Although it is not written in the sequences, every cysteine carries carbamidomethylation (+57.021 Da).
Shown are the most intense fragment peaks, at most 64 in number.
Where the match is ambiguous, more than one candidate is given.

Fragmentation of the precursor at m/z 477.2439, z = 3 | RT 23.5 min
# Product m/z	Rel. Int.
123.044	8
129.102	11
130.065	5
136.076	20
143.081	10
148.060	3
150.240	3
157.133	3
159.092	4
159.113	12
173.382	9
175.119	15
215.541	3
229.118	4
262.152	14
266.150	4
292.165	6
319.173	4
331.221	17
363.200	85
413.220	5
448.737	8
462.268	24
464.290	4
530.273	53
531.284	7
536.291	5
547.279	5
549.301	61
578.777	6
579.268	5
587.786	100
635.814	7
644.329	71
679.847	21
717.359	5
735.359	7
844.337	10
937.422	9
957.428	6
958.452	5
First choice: AAIN[+0.9840]YALEHDRR
Match confidence: 0.99
Formula: C61H96N20O20
Error: -0.8 ppm
Explained intensity: 51%
Cleavages seen: 8 of 11
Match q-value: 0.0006
From protein: Isocitrate dehydrogenase [NADP] (icd2, A0A0D8FUQ2)
Measured neutral mass: 1428.710 Da
Peak annotations: immonium Y at 136.076, b2 at 143.081, y1 at 175.119, int IN[+0.9840] at 229.118, y2 at 331.221, y6(2+) at 413.220, y7(2+) at 448.737, y8(2+) at 530.273, y9-18(2+) at 578.777, y9-17(2+) at 579.268, y9(2+) at 587.786, y10-17(2+) at 635.814, y10(2+) at 644.329, y11(2+) at 679.847

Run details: The sample derives from Ferrimicrobium acidiphilum DSM 19497. Protease used: trypsin. The instrument in this experiment was Orbitrap Fusion; ions were fragmented by HCD.